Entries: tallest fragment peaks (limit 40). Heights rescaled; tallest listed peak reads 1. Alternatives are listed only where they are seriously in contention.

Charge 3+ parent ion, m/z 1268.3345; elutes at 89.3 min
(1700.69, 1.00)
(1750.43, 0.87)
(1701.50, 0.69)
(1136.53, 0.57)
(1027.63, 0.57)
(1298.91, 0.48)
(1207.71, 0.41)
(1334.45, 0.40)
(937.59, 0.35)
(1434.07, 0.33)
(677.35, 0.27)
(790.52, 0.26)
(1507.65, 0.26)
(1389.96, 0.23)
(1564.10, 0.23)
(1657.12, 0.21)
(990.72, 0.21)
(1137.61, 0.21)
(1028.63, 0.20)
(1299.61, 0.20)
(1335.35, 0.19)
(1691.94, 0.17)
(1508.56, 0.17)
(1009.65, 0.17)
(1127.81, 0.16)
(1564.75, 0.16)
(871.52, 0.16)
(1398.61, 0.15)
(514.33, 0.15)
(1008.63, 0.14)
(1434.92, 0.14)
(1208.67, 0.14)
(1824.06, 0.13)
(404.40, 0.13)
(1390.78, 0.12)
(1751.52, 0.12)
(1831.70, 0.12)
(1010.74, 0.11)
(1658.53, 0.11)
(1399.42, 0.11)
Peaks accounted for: 1027.63 [y8], 514.33 [y8^2+], 990.72 [y18^2+], 1298.91 [y23^2+], 1334.45 [y24^2+], 1398.61 [y25^2+], 1434.07 [y26^2+], 1507.65 [y27^2+], 1564.10 [y28^2+], 1657.12 [y30^2+], 1700.69 [y31^2+], 404.40 [b1], 677.35 [b4], 790.52 [b5], 937.59 [b6], 1008.63 [b7], 1207.71 [b9], 1824.06 [b14], 1009.65 [y8-H2O], 1136.53 [y20^2+ or b8], 1010.74 [y8-H2O 13C], 1028.63 [y8 13C], 1208.67 [b9 13C]
Proposed peptide: (+304.21)-VSGELFAQAPVEQYPGIAVETVADSSRYFVIR
ID confidence: 90%
PTMs: an iTRAQ 8-plex tag on the N-terminus
Bonds covered: 10 of 31
Order taken from the database: G3-E4, P10-Y14, P15-D24, S25-R32

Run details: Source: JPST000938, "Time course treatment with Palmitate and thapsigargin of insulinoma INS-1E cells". Origin (species): Rattus rattus. Sample conditions: material: INS-1E insulinoma cells; strain: INS-1E. Proteolysis: trypsin. Which instrument and fragmentation? LTQ Orbitrap Velos and CID. Expect fragment mass errors of up to 0.5 m/z.